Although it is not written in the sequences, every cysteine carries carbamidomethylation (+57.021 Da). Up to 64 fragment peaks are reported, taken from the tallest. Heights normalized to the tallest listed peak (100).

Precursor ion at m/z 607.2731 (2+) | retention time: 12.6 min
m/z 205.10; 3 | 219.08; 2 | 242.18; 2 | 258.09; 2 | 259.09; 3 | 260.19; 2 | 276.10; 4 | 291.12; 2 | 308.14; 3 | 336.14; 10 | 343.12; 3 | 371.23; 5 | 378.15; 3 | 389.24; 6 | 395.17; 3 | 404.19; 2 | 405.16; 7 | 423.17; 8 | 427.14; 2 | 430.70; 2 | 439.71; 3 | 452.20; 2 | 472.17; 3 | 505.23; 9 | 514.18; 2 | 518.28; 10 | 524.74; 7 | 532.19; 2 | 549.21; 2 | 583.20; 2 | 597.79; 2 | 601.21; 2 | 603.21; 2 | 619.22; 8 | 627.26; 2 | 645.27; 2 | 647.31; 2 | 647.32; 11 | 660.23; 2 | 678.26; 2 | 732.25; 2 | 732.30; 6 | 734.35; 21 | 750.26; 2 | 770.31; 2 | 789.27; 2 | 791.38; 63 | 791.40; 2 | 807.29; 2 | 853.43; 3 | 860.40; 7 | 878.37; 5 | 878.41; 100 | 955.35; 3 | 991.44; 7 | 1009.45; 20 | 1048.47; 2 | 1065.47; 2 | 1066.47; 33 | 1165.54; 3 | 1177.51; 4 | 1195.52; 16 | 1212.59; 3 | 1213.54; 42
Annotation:
- b2, 205.10
- int(MS), 219.08
- y2-H2O, 242.18
- int(EE), 259.09
- y2, 260.19
- int(GMS), 276.10
- a3, 308.14
- b3, 336.14
- y3-H2O, 371.23
- y3, 389.24
- a4, 395.17
- b4-H2O, 405.16
- b4, 423.17
- y8-H2O 2+, 430.70
- y9 2+, 505.23
- y4, 518.28
- y10-H2O 2+, 524.74
- b6-H2O, 549.21
- y5, 647.32
- y6, 734.35
- y7, 791.38
- b8-H2O, 807.29
- y8-H2O, 860.40
- y8, 878.41
- y9-H2O, 991.44
- y9, 1009.45
- y10-H2O, 1048.47
- y10, 1066.47
- precursor, 1213.54
Sequence: FGMSGSEEELK
Estimated confidence: near certain
Also possible: none in contention
Chemical formula: C51H80N12O20S | Matched intensity: 79% | Backbone bonds with an ion: 9 of 10 | Protein: Phospholipid-transporting ATPase DNF2 (DNF2, Q12675) | Location: 1088-1098 | Species: Saccharomyces cerevisiae | Measured neutral mass: 1212.532 Da | Stretches of unproven order: L10-K11

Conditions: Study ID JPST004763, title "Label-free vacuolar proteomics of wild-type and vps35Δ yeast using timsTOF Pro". Sample: Saccharomyces cerevisiae. Recorded for this sample: strain: BY4741; material: isolated vacuoles; genotype: vps35 deletion; time: stationary phase. Proteins were subjected to digestion with trypsin. The instrument used was timsTOF Pro.